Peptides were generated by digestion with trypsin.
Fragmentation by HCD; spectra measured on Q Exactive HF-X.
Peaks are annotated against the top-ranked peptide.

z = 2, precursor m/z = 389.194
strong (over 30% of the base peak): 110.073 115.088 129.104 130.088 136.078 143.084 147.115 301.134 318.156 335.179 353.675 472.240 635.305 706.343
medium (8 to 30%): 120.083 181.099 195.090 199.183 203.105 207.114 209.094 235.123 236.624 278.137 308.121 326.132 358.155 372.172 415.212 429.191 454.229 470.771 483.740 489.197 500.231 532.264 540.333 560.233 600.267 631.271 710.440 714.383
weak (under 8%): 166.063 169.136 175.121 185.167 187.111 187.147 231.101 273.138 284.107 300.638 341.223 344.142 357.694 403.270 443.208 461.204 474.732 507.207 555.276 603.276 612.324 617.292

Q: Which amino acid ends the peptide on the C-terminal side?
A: Lysine (K).

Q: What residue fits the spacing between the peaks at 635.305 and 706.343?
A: Measured gap 71.038 versus residue mass 71.037: a match to alanine (A).

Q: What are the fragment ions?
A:
147.115 y1 +K
335.179 y3 +GM
472.240 y4 +H
236.624 y4++
635.305 y5 +Y
318.156 y5++
706.343 y6 +A
353.675 y6++
143.084 b2 +AA
443.208 b4 +YH
500.231 b5 +G
631.271 b6 +M
129.104 y1-H2O
130.088 y1-NH3
454.229 y4-H2O
115.088 a2
415.212 a4
603.276 a6
195.090 int(HG)
273.138 int(YH-CO)
301.134 int(YH)
326.132 int(HGM)
358.155 int(YHG)
372.172 int(AYH)
429.191 int(AYHG)
489.197 int(YHGM)
110.073 imm(H)
136.078 imm(Y)

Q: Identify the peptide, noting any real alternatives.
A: AAYHGMK
Confidence in the match: firm, 99%